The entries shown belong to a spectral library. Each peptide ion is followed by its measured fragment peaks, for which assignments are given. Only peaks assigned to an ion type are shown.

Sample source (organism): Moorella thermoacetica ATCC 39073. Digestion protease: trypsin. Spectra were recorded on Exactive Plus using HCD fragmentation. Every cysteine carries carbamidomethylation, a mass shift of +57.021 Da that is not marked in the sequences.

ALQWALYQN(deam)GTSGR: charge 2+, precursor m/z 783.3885
```
136.08 <60.4> imm(Y)
157.13 <48.2> a2
159.09 <20.0> imm(W)
175.12 <51.7> y1
185.13 <42.3> b2
242.15 <20.8> int(LQ)
313.19 <59.2> b3
315.14 <12.2> int(QW)
386.18 <12.8> int(QWA)
477.24 <100.0> y5
482.24 <11.6> b4-NH3
499.27 <17.6> b4
570.30 <16.6> b5
592.27 <48.7> y6
682.32 <15.9> y12-H2O++
703.29 <11.9> y7-NH3
720.32 <53.6> y7
883.39 <90.9> y8
996.47 <81.3> y9
1067.51 <77.3> y10
1253.59 <58.0> y11
```
Chance of being right: 0.99

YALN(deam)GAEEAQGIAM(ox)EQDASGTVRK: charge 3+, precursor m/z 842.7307
```
207.11 <76.8> a2
235.11 <100.0> b2
244.09 <9.7> int(QD)
560.35 <11.7> y5
647.38 <16.1> y6
718.42 <30.0> y7
739.86 <14.2> y14++
764.69 <9.6> y22+++
795.38 <9.3> y15-NH3++
839.41 <16.0> y16++
903.94 <12.4> y17++
961.51 <13.9> y9
968.46 <11.6> y18++
1032.49 <20.1> y20++
1058.00 <18.4> y21-CH4SO++
1090.00 <43.5> y21++
1146.55 <14.4> y22++
1173.58 <9.1> y11-CH4SO
1237.59 <10.8> y11
1244.62 <17.5> y12-CH4SO
1308.62 <27.4> y12
1414.73 <10.6> y14-CH4SO
1478.73 <17.4> y14
```
Chance of being right: 0.99

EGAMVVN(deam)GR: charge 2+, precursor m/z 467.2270
```
72.08 <35.2> imm(V)
84.05 <12.2> imm(E-H2O)
102.06 <14.4> a1
104.05 <18.3> imm(M)
159.08 <6.7> a2
169.06 <11.9> b2-H2O
175.12 <26.2> y1
187.07 <28.1> b2
203.12 <11.5> int(MV-CO)
231.12 <6.4> int(MV)
232.14 <100.0> y2
240.10 <9.4> b3-H2O
258.11 <29.6> b3
330.14 <7.5> y3-NH3
347.17 <62.1> y3
371.14 <26.4> b4-H2O
429.21 <5.8> y4-NH3
446.24 <97.7> y4
545.30 <49.2> y5
676.34 <19.3> y6
```
Chance of being right: 0.99

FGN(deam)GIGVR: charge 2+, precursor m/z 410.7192
```
72.08 <9.4> imm(V)
86.10 <23.4> imm(L/I)
120.08 <100.0> imm(F)
158.09 <1.8> y1-NH3
175.12 <11.5> y1
177.10 <11.3> a2
205.10 <8.8> b2
314.18 <1.7> y3-NH3
331.21 <8.5> y3
444.29 <2.3> y4
501.32 <12.9> y5
616.34 <11.5> y6
673.36 <20.1> y7
```
Chance of being right: 0.99